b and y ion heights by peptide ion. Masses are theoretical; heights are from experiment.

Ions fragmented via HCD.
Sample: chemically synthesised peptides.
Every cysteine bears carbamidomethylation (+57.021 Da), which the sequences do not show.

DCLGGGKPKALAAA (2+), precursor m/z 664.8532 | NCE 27
161.092	8	y2
232.129	6	y3
276.065	100	b2
345.213	2	y4
389.149	20	b3
416.250	1	y5
446.170	9	b4
470.782	9	y11^2+
492.750	3	b10^2+
503.192	3	b5
527.324	23	y12^2+
549.292	7	b11^2+
560.213	5	b6
584.811	12	b12^2+
607.340	19	y13^2+
620.329	19	b13^2+
641.398	22	y7
688.308	4	b7
769.493	2	y8
826.515	5	y9
883.536	10	y10
913.456	3	b9
940.557	40	y11
984.493	4	b10
1053.641	11	y12
1097.577	8	b11
1168.614	3	b12

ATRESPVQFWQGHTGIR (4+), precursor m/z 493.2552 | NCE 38
173.092	8	b2
175.119	53	y1
273.138	6	b5^2+
292.169	6	y5^2+
321.664	46	b6^2+
329.193	5	b3
345.224	18	y3
384.709	11	y7^2+
446.272	26	y4
458.236	12	b4
477.749	10	y8^2+
545.268	100	b5
551.283	7	y9^2+
583.331	19	y5
640.353	79	y6
741.389	31	b7
768.411	63	y7
869.448	11	b8
954.490	31	y8

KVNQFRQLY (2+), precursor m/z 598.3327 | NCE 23
182.081	6	y1
228.171	12	b2
295.165	3	y2
342.214	3	b3
387.224	1	b6^2+
423.224	1	y3
451.254	10	b7^2+
484.751	2	y7^2+
507.796	100	b8^2+
534.285	2	y8^2+
579.325	7	y4
617.341	2	b5
726.393	9	y5
854.452	6	y6
901.500	2	b7
968.495	35	y7
1014.584	1	b8
1067.563	22	y8

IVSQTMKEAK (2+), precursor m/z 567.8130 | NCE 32
147.113	8	y1
213.160	32	b2
218.150	19	y2
300.192	5	b3
347.193	3	y3
418.221	2	y7^2+
461.737	44	y8^2+
475.287	6	y4
511.271	24	y9^2+
606.328	5	y5
707.376	19	y6
835.434	9	y7
917.476	8	b8
922.466	100	y8
988.513	3	b9
1021.535	9	y9

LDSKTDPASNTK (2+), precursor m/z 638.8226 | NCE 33
147.113	10	y1
229.118	18	b2
248.160	13	y2
316.150	3	b3
362.203	7	y3
444.245	5	b4
449.235	9	y4
481.251	12	y9^2+
520.273	3	y5
524.767	78	y10^2+
545.293	9	b5
582.281	28	y11^2+
617.325	100	y6
660.320	31	b6
732.352	26	y7
828.410	3	b8
833.400	67	y8
915.442	4	b9
961.495	6	y9
1029.485	4	b10
1048.527	12	y10
1130.532	2	b11
1163.554	3	y11

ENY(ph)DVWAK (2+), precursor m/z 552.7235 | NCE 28
147.113	50	y1
218.150	83	y2
244.093	3	b2
404.229	100	y3
431.181	2	y6^2+
488.202	12	y7^2+
503.298	23	y4
618.325	26	y5
701.218	2	b5
861.354	57	y6
975.397	10	y7